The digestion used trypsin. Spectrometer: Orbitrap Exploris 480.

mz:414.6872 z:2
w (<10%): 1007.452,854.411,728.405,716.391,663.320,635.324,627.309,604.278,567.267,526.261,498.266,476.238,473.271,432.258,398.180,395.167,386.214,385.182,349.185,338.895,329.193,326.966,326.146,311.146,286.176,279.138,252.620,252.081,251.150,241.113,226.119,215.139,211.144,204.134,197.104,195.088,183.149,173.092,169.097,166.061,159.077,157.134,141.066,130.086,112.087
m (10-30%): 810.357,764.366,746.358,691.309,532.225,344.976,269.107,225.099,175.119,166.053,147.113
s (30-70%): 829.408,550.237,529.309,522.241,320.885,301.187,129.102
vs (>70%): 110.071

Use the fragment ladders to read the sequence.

Precursor m/z = 414.6872, charge = 2+, neutral mass = 827.360 Da.

Take water plus a proton (19.018) as the start and read the y series from the C-terminus:
y1 166.053: +147.035 = M(+15.99)
y2 279.138: +113.085 = L/I
y? 604.278: +325.140 = a stretch that the mass alone does not identify
y? 691.309: +87.031 = S
Gap from the last y ion to MH+: 137.06 = H

In the b series, reading runs from the N-terminus and begins at a proton (1.007):
b2 225.099: +224.092 = maybe H + S; order not shown
b3 326.146: +101.047 = T
b5 550.237: +224.091 = maybe H + S; order not shown
b6 663.320: +113.083 = L/I
MH+ - H2O - last b ion: 147.04 = M(+15.99)

Putting the steps together: HST<224.091>LM[Oxidation]. This is not a full sequence. Mass does not tell L from I, so L stands for either.

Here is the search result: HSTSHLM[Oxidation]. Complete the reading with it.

224.091: SH, 224.091 by calculation
Peptide mass: 827.360 Da (calculated).

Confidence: fairly high, 95%
Ions assigned:
110.071,immonium H
166.053,y(1)
197.104,a(2)
215.139,y(2)-CH4SO
225.099,b(2)
279.138,y(2)
326.146,b(3)
395.167,b(4)-H2O
522.241,a(5)
532.225,b(5)-H2O
550.237,b(5)
604.278,y(5)
627.309,y(6)-CH4SO
635.324,a(6)
663.320,b(6)
691.309,y(6)